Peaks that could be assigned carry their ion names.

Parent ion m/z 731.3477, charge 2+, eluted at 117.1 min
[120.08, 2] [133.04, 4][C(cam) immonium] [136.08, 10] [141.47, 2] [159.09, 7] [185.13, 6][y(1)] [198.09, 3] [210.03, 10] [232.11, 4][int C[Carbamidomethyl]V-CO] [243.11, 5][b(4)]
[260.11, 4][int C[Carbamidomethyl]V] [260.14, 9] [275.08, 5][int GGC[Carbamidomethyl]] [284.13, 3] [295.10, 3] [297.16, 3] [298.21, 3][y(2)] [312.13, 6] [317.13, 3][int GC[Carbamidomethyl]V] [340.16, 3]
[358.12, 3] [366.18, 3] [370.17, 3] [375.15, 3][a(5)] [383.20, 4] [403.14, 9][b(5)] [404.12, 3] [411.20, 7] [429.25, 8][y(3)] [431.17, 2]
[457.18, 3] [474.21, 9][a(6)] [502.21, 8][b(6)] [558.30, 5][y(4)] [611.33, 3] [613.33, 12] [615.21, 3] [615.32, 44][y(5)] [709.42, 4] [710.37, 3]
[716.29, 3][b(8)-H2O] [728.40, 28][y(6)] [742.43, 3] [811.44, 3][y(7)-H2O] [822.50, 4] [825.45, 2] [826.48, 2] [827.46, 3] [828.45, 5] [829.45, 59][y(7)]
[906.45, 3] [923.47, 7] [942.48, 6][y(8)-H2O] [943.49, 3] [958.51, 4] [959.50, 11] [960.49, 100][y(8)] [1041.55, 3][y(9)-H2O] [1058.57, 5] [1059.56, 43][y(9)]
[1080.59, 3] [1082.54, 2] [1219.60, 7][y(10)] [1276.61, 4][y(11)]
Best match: AGGGC[Carbamidomethyl]VMTIGEMLR[Label:13C(6)15N(4)]
Chance of being right: 99%
Close rivals: none in contention
Modified residues: carbamidomethylation on C5 and a heavy SILAC label on R14; Chemical formula: C52[13C]6H102N14[15N]4O19S3; Calculated mass: 1460.6813 Da; Precursor mass error: -0.3 ppm; Backbone bonds with an ion: 11 of 13; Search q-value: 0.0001; From protein: Pre-mRNA-splicing factor 38B (PRPF38B, Q5VTL8); Measured neutral mass: 1460.681 Da; Residues the ladder does not order: A1-G3

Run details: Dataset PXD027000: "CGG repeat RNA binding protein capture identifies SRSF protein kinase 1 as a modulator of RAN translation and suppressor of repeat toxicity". Sample organism: Homo sapiens. Sample conditions: strain: HEK293T; material: cells; extract: FLAG pull-down of PP7-tagged RNA. Digestion was done with trypsin. The measurements used Orbitrap Fusion as the mass spectrometer and HCD for fragmentation.